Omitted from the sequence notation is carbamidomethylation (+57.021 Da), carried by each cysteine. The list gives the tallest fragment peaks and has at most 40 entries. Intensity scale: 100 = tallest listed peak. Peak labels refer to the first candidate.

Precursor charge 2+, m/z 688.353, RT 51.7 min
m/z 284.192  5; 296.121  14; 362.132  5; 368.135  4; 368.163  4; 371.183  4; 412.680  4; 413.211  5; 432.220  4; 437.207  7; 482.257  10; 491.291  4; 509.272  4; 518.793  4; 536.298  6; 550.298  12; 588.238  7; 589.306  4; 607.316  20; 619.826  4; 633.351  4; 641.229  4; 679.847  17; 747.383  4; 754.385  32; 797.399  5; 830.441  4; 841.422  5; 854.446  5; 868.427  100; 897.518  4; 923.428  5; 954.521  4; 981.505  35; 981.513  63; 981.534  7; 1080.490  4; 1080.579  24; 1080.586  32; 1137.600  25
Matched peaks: 296.121 y3; 432.220 LGFN internal; 437.207 b4; 482.257 b9-H2O++; 550.298 b5; 589.306 b6-H2O; 607.316 b6; 679.847 parent-NH3++; 754.385 b7; 868.427 b8; 981.513 b9; 1080.586 b10; 1137.600 b11
Candidate sequences:
* HLDALGFNLVGYG, probability 99%
Modifications: none; Matched intensity: 66%; Cleavages seen: 8 of 12; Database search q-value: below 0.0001; Specificity: one end was not made by the enzyme; Order taken from the database: H1-A4, Y12-G13

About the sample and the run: The sample derives from Caulobacter vibrioides NA1000. Enzymatic digestion was performed using trypsin. The instrument in this experiment was timsTOF Pro.